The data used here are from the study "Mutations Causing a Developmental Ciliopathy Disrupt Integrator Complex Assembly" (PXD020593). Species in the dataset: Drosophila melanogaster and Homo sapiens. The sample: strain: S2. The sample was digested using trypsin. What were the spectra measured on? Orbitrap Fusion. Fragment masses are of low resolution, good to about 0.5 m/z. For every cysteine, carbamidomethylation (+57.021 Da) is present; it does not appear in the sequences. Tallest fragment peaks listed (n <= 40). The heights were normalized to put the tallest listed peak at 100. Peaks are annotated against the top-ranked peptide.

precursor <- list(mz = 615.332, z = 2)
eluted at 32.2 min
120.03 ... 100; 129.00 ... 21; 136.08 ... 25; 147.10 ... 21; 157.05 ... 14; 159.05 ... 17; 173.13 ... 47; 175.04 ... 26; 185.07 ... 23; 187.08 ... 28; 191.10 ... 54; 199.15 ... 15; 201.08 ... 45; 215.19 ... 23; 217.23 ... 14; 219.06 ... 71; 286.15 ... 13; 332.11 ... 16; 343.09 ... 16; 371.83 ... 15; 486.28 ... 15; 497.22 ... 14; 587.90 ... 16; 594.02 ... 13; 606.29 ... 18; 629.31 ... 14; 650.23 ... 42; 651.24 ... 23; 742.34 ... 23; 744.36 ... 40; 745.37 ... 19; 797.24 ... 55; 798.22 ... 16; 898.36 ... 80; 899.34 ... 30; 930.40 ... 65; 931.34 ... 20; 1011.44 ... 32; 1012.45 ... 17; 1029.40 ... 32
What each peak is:
ion	m/z
y1-H2O	129.00
y1	147.10
a2	191.10
b2-H2O	201.08
b2	219.06
b3	332.11
y9-H2O²⁺	497.22
precursor-H2O²⁺	606.29
y6	650.23
y6 iso1	651.24
y7	797.24
y7 iso1	798.22
y8	898.36
y9	1011.44
y9 iso1	1012.45
Assignment: FALTFGFDAIK (very strong)
Modifications: none
Elemental formula: C61H88N12O15
Share of listed intensity explained: 44%
Bonds covered: 5 of 10
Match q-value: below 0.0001
Protein match: LD34181p (SA1, Q9VM62)
Protein positions: 992-1002
Precursor neutral mass: 1228.649 Da
Order not fixed by the main ion series: F1-A2, G6-I10